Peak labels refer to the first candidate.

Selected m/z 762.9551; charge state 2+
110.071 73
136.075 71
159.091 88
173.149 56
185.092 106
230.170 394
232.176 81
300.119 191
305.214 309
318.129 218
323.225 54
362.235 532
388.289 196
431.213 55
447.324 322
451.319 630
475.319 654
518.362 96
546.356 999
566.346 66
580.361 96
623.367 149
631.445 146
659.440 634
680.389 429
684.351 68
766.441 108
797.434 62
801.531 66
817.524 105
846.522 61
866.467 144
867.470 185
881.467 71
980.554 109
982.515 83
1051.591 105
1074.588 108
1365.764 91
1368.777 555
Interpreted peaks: imm W 159.091, intact tag 305.214, b1+ 362.235, a2+ 447.324, y1+ 451.319, b2+ 475.319, a3+ 518.362, b3+ 546.356, y2+ 566.346, y3+ 623.367, a4+ 631.445, b4+ 659.440, y4+ 680.389, y5+ 866.467, b8+ 1074.588
Candidates, best first:
1. (tmtpro)-GIALWGGDK(tmtpro) 0.99
Molecular formula: C58[13C]14H115N13[15N]4O18
Calculated monoisotopic mass: 1523.8957 Da
Error: -0.0 ppm
Share of listed intensity explained: 62%
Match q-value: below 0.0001
From protein: Eukaryotic translation initiation factor 3 subunit B (Eif3b, Q8JZQ9)
Location: 345-353
Species: Mus musculus
Order not shown by the fragments: none

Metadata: Origin (species): Mus musculus. Sample details: material: chondrocytes; extract: total protein (unenriched); fraction: 05. Protein digestion was performed with trypsin. Spectra were acquired on Orbitrap Fusion Lumos.